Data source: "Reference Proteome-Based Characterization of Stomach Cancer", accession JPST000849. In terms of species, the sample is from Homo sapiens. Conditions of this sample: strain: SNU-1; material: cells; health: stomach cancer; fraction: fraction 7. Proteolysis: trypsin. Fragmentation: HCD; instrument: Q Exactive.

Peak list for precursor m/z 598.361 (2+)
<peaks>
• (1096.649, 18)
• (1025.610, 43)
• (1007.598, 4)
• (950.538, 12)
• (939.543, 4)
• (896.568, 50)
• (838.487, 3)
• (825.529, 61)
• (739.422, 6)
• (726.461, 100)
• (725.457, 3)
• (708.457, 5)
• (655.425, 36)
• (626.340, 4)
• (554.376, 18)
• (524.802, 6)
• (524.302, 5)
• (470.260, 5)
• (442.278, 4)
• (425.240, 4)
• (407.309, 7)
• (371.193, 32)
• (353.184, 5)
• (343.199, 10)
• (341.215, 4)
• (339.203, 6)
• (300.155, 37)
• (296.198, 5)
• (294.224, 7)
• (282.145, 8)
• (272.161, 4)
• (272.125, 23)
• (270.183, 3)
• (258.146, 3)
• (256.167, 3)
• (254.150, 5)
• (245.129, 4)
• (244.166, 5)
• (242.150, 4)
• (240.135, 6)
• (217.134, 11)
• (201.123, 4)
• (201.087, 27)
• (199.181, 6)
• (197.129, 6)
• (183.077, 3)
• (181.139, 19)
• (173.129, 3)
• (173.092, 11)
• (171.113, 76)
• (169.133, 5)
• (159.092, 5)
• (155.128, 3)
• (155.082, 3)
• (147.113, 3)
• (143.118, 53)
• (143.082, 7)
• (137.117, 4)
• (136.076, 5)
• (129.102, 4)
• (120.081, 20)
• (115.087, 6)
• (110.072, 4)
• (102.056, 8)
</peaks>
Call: VAEAVATFLIR[Label:13C(6)] [0.99]
Modifications: a heavy SILAC label on R11 | Formula: C49[13C]6H92N14O15 | Theoretical neutral mass: 1194.7068 Da | Backbone bonds with an ion: 10 of 10 | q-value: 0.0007 | Protein's organism: Homo sapiens
Fragment annotation: E immonium (102.056) | F immonium (120.081) | a2 (143.118) | int(AT-H2O) (155.082) | b2 (171.113) | int(AT) (173.092) | y1 (181.139) | int(AE-H2O) (183.077) | int(AE) (201.087) | int(AVA) (242.150) | int(AEA) (272.125) | a3 (272.161) | b3-H2O (282.145) | y2 (294.224) | b3 (300.155) | a4 (343.199) | b4-H2O (353.184) | b4 (371.193) | y3 (407.309) | b5 (470.260) | y4 (554.376) | y5 (655.425) | y6-H2O (708.457) | y6 (726.461) | y7 (825.529) | y8 (896.568) | y9-H2O (1007.598) | y9 (1025.610) | y10 (1096.649)